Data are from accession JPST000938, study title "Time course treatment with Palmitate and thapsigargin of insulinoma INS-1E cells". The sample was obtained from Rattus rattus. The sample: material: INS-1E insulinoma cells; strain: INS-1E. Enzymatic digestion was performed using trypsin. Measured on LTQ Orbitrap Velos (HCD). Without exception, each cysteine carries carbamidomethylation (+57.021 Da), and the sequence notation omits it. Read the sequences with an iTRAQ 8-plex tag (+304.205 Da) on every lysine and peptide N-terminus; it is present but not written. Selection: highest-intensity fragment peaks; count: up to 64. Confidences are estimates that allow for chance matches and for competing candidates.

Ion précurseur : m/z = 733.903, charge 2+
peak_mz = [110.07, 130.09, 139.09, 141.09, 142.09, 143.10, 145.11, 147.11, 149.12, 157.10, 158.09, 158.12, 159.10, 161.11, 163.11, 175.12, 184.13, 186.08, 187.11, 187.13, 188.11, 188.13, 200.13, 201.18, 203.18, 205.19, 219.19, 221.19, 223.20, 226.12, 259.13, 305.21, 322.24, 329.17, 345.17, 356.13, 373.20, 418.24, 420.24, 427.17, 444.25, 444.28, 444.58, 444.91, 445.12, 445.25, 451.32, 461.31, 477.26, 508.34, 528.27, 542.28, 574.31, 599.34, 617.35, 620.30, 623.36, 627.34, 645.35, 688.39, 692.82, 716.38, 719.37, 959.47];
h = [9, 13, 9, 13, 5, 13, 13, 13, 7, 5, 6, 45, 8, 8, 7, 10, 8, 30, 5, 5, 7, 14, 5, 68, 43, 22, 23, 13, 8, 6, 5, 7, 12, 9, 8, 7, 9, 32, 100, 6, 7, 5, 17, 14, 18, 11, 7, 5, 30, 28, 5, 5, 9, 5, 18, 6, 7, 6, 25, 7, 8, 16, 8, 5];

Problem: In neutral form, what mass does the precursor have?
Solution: Multiplying (m/z − 1.00728) by 2 gives a neutral mass of 1465.791 Da.

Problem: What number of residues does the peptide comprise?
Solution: It has 9 residues.

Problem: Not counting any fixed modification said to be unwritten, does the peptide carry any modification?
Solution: Modifications to report: none.

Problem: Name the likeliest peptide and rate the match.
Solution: DGPAAQDGK
Conf.: 99%

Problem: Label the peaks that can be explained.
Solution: 226.12 (internal-GPA) | 305.21 (cleaved tag) | 420.24 (b1+) | 451.32 (y1+) | 477.26 (b2+) | 508.34 (y2+) | 574.31 (b3+) | 617.35 (a4+) | 623.36 (y3+) | 627.34 (b4-H2O+) | 645.35 (b4+) | 688.39 (a5+) | 716.38 (b5+) | 959.47 (b7+)